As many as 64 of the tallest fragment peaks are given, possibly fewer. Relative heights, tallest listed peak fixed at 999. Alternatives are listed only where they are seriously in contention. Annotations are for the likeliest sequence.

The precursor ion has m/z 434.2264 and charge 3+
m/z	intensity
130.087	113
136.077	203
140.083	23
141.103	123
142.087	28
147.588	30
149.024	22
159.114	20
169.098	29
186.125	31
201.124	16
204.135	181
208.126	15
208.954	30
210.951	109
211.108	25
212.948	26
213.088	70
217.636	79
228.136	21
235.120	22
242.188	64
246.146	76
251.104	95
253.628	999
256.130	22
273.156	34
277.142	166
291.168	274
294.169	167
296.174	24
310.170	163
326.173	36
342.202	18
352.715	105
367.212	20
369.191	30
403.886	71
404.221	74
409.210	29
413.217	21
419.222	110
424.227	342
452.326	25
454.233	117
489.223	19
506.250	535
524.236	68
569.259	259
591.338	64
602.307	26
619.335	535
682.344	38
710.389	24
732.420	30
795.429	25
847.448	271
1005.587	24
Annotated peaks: no ion series assigned
Candidate: not identified

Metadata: Source species: Mus musculus. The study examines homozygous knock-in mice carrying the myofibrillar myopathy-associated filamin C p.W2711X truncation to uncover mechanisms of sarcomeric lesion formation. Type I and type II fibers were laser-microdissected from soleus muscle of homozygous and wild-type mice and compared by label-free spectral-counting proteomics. Sample conditions: material: soleus muscle fiber sarcoplasm, laser-microdissected; extract: tryptic digest. Digestion protease: trypsin. Data were collected on Q Exactive.